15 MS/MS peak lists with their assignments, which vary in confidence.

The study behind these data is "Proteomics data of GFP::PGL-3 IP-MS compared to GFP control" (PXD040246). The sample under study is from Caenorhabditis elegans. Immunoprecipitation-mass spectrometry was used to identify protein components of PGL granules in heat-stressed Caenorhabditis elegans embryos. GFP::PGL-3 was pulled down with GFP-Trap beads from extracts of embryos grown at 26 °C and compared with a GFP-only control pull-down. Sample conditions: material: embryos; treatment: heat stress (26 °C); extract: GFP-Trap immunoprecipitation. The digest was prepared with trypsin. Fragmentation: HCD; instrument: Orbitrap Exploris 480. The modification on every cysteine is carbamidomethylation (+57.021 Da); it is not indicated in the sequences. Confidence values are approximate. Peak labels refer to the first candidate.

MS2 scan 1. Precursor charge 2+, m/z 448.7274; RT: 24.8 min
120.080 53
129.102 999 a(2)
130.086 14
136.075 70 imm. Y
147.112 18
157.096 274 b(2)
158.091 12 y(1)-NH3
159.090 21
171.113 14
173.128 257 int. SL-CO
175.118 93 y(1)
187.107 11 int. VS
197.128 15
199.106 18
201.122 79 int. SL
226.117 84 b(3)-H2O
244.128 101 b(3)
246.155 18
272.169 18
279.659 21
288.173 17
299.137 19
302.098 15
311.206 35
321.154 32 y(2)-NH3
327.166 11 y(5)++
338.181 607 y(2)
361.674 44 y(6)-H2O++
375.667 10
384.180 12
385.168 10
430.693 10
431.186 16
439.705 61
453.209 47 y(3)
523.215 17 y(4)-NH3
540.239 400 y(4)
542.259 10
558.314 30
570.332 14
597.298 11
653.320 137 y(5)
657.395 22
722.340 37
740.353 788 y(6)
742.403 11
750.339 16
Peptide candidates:
- GVSLSDYR, probability 99%
Cleavages seen: 6 of 7

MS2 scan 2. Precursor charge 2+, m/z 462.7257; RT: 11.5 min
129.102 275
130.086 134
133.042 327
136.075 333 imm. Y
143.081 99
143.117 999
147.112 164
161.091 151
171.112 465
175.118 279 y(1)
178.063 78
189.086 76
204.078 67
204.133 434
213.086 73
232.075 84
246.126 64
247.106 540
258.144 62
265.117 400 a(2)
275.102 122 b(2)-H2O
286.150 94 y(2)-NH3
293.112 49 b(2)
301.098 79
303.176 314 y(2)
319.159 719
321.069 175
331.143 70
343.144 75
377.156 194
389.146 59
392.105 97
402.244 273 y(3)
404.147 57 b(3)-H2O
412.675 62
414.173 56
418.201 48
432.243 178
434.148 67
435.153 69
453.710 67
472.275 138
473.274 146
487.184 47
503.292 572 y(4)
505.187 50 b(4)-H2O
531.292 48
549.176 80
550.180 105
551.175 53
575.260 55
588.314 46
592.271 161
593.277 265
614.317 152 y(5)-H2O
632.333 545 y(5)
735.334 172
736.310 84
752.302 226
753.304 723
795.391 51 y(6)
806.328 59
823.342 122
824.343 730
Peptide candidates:
- EYETVQR, probability 99%
Cleavages seen: 6 of 6

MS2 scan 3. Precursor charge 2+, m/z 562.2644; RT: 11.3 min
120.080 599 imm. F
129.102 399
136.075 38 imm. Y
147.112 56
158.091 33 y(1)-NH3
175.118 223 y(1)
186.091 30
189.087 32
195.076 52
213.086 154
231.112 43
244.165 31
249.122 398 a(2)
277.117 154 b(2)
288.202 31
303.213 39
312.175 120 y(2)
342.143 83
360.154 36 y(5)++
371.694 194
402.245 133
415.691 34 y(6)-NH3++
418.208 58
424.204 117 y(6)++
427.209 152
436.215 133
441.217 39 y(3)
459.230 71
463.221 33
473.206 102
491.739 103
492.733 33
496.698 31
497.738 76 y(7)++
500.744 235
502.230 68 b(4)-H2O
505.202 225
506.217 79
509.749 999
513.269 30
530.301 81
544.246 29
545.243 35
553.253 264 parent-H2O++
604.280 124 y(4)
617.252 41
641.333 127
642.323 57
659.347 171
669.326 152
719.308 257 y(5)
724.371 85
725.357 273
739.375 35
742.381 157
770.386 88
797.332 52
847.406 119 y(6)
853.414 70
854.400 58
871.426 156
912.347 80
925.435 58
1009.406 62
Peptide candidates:
- EFKDYEHR, probability 99%
Cleavages seen: 7 of 7

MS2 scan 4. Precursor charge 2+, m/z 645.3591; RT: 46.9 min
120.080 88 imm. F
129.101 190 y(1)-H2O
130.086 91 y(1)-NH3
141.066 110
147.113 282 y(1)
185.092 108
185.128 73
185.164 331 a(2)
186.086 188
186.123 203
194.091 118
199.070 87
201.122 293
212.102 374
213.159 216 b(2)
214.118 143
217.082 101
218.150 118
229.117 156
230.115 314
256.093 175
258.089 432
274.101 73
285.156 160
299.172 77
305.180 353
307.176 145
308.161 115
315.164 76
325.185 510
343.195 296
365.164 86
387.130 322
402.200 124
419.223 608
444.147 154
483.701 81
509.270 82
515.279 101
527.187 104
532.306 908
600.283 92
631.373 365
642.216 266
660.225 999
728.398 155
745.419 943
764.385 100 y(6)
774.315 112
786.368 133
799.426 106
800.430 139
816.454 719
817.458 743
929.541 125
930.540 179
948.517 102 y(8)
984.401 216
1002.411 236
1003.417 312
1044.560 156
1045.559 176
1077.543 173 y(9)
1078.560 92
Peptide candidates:
- VLEALNFVEQK, probability 90%
Cleavages seen: 4 of 10

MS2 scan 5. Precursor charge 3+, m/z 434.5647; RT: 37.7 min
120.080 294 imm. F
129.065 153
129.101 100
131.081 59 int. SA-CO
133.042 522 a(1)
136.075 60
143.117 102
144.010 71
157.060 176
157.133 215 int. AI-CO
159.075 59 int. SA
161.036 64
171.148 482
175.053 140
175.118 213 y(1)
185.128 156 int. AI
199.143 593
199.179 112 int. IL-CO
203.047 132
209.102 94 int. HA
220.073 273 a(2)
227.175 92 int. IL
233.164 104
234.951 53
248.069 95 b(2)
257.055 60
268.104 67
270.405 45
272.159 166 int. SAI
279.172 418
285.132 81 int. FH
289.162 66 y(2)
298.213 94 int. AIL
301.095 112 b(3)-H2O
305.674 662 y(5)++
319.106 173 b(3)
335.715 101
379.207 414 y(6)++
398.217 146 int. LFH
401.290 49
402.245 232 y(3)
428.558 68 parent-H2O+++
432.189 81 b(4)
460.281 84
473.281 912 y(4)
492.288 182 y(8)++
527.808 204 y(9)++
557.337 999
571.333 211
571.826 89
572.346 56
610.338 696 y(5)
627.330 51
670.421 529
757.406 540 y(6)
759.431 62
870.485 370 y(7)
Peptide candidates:
- CSAILFHALNR, probability 99%
Cleavages seen: 9 of 10

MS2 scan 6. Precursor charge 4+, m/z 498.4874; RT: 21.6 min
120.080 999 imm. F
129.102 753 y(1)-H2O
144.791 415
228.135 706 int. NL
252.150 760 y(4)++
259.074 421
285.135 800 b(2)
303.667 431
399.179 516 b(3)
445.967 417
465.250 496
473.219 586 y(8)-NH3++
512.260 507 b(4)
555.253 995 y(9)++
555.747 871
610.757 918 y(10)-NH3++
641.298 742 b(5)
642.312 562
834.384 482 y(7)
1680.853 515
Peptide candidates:
- FHNLELQM[Oxidation]QESDAREK, probability 90%
Cleavages seen: 7 of 15

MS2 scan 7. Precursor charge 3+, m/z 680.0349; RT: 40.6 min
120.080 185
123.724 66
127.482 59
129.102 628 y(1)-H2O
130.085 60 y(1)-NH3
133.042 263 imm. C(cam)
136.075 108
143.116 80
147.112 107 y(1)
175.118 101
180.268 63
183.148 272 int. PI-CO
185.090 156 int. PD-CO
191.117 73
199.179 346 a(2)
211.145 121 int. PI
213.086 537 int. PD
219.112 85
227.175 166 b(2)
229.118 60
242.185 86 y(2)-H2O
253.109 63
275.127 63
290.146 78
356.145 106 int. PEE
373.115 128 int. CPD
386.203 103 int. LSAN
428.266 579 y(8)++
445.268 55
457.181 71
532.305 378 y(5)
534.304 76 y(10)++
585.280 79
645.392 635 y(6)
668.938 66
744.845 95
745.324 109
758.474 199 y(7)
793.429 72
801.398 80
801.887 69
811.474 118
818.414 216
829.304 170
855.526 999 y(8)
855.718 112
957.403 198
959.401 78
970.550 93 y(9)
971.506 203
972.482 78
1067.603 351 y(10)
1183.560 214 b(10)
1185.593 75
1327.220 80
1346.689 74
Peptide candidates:
- ILKPEETCPDPILSANLK, probability 90%
Cleavages seen: 8 of 17

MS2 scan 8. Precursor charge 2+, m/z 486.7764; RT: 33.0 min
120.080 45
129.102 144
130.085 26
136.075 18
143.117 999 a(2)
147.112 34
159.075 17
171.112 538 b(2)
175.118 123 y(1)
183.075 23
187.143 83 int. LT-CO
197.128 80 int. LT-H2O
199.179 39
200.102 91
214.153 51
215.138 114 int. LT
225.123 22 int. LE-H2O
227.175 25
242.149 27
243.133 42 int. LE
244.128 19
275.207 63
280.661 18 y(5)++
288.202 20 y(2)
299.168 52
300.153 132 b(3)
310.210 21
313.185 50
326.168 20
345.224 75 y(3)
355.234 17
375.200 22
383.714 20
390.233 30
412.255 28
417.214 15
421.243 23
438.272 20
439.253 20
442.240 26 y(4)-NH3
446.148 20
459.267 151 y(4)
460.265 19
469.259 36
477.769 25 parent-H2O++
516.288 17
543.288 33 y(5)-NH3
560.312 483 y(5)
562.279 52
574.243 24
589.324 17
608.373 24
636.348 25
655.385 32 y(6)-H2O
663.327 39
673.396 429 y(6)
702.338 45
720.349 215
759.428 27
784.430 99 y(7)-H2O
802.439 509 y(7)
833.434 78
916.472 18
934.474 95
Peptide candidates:
- GLELTNGIR, probability 80%
- GLELTNGLR, probability 20%
Mass alone cannot separate the I and L versions.

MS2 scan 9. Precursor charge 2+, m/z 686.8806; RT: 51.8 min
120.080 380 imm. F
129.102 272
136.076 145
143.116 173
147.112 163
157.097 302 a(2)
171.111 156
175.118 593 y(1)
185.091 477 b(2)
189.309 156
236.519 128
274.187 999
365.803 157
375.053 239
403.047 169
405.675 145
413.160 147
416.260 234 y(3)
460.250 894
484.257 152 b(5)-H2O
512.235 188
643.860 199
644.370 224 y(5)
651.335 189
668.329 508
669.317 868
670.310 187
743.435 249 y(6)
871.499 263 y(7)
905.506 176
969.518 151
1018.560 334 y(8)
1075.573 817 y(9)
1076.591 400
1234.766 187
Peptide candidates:
- SPLGFQVIDLQR, probability 99%
Cleavages seen: 8 of 11

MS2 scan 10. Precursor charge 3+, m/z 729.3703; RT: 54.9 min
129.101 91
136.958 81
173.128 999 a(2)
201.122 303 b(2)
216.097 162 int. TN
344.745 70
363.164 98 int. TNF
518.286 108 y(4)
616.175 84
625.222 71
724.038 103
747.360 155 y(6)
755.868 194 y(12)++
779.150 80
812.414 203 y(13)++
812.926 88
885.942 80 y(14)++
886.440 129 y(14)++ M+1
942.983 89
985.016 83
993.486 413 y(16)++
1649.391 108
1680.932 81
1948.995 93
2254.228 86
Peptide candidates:
- TVTNFLTEYLEKNDTIER, probability 90%
Cleavages seen: 6 of 17

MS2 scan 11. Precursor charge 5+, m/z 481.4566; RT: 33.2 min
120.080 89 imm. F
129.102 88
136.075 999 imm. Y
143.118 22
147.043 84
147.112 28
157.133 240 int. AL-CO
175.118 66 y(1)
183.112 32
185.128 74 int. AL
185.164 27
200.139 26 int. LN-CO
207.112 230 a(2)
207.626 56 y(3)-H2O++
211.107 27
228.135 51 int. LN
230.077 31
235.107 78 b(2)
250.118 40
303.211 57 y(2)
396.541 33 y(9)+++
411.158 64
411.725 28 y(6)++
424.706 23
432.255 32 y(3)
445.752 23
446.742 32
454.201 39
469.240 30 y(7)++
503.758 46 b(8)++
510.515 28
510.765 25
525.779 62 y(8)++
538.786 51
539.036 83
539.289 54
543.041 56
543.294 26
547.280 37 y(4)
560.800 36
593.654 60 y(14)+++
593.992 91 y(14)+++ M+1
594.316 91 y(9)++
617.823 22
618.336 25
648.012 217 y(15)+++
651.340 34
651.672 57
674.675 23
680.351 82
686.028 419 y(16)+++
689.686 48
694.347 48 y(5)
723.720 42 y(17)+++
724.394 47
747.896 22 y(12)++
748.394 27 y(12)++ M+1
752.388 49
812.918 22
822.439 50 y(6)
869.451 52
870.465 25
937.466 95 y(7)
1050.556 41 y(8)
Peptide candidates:
- YALNYQRPPLHIDKFDEKR, probability 99%
Cleavages seen: 15 of 18

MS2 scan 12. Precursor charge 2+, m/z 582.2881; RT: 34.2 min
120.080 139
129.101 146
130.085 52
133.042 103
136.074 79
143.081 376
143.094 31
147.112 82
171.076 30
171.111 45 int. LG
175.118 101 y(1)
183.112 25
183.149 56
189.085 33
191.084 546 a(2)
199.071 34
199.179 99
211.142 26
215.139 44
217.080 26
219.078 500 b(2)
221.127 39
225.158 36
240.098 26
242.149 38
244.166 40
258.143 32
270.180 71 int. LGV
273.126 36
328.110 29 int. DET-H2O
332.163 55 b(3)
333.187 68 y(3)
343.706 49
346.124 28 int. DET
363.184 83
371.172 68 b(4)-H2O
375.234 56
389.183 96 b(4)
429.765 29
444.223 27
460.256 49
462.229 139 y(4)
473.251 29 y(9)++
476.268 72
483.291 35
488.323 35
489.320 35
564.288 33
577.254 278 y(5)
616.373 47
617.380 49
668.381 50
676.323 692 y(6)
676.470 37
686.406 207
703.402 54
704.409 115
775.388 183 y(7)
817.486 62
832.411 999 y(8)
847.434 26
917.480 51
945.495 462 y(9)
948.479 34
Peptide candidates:
- SMLGVVDETGR, probability 99%
Cleavages seen: 8 of 10

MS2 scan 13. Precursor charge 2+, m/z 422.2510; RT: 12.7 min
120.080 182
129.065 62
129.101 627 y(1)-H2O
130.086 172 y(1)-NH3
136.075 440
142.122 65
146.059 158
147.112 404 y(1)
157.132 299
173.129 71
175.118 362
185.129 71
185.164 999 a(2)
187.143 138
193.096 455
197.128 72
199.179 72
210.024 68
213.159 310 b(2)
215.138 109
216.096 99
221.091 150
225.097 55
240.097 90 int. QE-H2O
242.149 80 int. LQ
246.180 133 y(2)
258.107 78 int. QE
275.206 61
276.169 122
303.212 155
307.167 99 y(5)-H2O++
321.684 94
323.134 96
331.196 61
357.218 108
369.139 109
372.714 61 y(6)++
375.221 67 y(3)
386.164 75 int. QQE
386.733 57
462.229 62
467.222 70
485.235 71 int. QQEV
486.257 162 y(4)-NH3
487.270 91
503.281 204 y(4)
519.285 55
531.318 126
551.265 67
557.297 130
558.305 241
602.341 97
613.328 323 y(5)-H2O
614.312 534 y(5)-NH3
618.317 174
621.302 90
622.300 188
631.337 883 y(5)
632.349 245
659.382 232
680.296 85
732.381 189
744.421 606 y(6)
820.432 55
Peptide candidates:
- VLQQEVK, probability 99%
Cleavages seen: 6 of 6

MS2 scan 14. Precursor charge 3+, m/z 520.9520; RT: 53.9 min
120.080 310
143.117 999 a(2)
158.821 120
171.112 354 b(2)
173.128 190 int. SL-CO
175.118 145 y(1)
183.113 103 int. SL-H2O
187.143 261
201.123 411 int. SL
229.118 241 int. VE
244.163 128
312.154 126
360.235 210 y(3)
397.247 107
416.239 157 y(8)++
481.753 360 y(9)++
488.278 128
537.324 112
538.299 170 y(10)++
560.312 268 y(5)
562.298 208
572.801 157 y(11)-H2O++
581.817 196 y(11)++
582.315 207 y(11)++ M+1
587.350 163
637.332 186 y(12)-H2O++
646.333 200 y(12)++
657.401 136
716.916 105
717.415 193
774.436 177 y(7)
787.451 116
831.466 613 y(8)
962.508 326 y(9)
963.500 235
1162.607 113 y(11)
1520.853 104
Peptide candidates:
- GLVESLMGTLAEGKR, probability 99%
Cleavages seen: 10 of 14

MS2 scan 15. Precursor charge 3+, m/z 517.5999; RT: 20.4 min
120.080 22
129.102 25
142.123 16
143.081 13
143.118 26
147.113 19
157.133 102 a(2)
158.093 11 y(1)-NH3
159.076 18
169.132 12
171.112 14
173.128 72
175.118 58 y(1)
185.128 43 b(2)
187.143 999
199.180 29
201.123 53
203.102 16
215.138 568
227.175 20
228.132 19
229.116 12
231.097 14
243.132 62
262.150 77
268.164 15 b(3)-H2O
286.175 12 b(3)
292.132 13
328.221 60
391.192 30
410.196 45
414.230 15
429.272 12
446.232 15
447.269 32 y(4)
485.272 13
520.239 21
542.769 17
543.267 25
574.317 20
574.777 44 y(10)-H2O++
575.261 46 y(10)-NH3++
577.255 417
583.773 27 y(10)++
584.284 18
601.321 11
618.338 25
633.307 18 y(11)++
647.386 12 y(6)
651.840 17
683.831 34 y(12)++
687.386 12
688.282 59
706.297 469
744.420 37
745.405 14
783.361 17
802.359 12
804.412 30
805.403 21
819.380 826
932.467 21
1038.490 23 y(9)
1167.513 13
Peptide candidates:
- ALTVQEM[Oxidation]DSLSGKR, probability 90%
Cleavages seen: 7 of 13